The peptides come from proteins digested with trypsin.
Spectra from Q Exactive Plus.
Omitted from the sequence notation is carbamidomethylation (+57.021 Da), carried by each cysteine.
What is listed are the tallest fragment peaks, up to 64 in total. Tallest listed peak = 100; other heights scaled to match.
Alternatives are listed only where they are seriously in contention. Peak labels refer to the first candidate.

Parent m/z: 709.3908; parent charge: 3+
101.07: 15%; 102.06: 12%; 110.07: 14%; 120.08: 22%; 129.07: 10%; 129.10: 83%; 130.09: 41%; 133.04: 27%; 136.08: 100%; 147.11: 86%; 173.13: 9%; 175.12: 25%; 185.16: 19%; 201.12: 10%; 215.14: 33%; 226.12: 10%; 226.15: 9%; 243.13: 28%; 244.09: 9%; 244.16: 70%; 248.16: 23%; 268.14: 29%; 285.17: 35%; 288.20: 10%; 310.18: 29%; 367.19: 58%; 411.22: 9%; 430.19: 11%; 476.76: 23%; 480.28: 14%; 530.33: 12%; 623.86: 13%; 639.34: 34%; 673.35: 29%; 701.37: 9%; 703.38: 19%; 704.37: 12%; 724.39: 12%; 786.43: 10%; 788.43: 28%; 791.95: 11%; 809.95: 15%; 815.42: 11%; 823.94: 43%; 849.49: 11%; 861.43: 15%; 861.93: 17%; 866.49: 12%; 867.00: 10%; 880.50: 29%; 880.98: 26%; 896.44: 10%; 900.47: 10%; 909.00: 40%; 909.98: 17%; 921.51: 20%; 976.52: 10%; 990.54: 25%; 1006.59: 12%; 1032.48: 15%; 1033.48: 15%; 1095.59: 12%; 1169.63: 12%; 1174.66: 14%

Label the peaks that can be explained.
[(147.11, "y1"), (310.18, "y2"), (367.19, "y3"), (480.28, "y4"), (849.49, "y8"), (1174.66, "y11"), (921.51, "y17++"), (285.17, "b2"), (476.76, "b8++"), (639.34, "b11++"), (724.39, "b13++"), (788.43, "b14++"), (823.94, "b15++"), (880.50, "b16++"), (909.00, "b17++"), (990.54, "b18++"), (129.10, "y1-H2O"), (130.09, "y1-NH3"), (268.14, "b2-NH3"), (815.42, "b15-NH3++"), (900.47, "b17-NH3++"), (101.07, "a1"), (703.38, "prec-H2O+++"), (136.08, "Y immonium")]

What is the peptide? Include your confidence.
QRPYPPGRPIDVAQAIGYK, probability 99%

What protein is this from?
Protein TIC 56, chloroplastic (TIC56, Q7Y1W1), residues 205 to 223; it is shared, with other genes numbering 2.

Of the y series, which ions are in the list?
y1, y2, y3, y4, y8, y11 and y17.